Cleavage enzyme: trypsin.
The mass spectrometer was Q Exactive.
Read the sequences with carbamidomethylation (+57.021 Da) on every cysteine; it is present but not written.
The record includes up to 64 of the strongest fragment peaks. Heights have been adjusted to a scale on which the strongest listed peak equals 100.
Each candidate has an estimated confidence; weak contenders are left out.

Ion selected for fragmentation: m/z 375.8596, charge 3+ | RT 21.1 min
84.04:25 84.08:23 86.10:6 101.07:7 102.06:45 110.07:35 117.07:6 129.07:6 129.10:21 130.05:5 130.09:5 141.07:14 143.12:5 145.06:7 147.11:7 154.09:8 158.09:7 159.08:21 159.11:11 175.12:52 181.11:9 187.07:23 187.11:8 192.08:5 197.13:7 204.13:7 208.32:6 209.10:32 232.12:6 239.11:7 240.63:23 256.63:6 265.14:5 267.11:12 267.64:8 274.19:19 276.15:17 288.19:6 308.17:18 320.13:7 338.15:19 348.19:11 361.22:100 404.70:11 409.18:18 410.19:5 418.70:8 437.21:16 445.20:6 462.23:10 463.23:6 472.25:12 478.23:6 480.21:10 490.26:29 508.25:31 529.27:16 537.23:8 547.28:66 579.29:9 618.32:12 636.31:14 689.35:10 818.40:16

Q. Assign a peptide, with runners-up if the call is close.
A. VAHEAAGESVR (confidence 99%)

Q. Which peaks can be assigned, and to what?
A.
m/z 361.22: y3
m/z 547.28: y5
m/z 175.12: y1
m/z 102.06: Imm-E
m/z 110.07: Imm-H
m/z 209.10: internal AH
m/z 508.25: b5
m/z 490.26: y4
m/z 84.04: Imm-E-H2O
m/z 187.07: internal GE
m/z 159.08: internal GE-CO
m/z 274.19: y2
m/z 338.15: internal AHE
m/z 308.17: b3
m/z 818.40: y8
m/z 529.27: y5-H2O
m/z 437.21: b4
m/z 636.31: b7
m/z 472.25: y4-H2O
m/z 618.32: y6
m/z 267.11: internal HE
m/z 159.11: internal SV-CO
m/z 689.35: y7
m/z 579.29: b6
m/z 181.11: y3++
m/z 187.11: internal SV
m/z 158.09: y1-NH3
m/z 101.07: internal AG-CO
m/z 320.13: internal AHE-H2O
m/z 239.11: internal HE-CO
m/z 478.23: y9++
m/z 129.07: internal AG
m/z 265.14: y5-H2O++
m/z 143.12: a2

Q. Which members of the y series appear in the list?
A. y1, y2, y3, y4, y5, y6, y7, y8 and y9.

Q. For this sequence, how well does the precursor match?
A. m/z calculated: 375.8598. Resulting error: -0.4 ppm.

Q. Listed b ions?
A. b3, b4, b5, b6 and b7.